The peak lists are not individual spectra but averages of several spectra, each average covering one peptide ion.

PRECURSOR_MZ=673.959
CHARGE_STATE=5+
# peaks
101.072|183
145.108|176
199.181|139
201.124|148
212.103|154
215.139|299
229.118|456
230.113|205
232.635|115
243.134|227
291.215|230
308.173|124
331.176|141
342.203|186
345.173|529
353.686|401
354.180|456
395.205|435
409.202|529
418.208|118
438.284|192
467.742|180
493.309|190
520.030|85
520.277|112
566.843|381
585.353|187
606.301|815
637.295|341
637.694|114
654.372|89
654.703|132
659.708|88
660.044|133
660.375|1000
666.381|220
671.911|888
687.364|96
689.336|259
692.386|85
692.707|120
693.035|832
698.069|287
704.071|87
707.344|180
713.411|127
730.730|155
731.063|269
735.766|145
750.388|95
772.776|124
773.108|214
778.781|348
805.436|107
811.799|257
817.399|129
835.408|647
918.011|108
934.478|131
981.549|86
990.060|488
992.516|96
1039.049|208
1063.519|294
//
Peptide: [+144.1021]-YSPNTQVEILPQGRES[+79.9663]PIFK[+144.1021]QFFK[+144.1021] - 99%
PTMs: an iTRAQ 4-plex tag on the N-terminus, phosphorylation on S16, an iTRAQ 4-plex tag on K20 and an iTRAQ 4-plex tag on K24; Theoretical neutral mass: 3364.7586 Da; Share of listed intensity explained: 56%; Backbone bonds with an ion: 16 of 23; Taxon: Mus musculus; Order not shown by the fragments: P3-N4, P11-S16, P17-I18
Fragment matches: 291.215: y1 +K[+144.1021], 438.284: y2 +F, 585.353: y3 +F, 713.411: y4 +Q, 493.309: y5 2+ +K[+144.1021], 566.843: y6 2+ +F, 671.911: y8 2+ +PI, 1039.049: y14 2+, 693.035: y14 3+, 730.730: y15 3+ +L, 308.173: b1 +[+144.1021]-Y, 395.205: b2 +S, 606.301: b4 +PN, 707.344: b5 +T, 835.408: b6 +Q, 934.478: b7 +V, 1063.519: b8 +E, 990.060: y14-H3PO4 2+, 689.336: b5-H2O, 817.399: b6-H2O, 201.124: VE-CO internal, 212.103: PN internal, 215.139: EI-CO internal, 229.118: VE internal, 230.113: TQ internal, 243.134: EI internal, 342.203: VEI internal, 101.072: immonium Q, 145.108: intact tag, 731.063: y15 3+ isotope

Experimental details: Sample origin: Mus musculus. Which fragmentation method? HCD.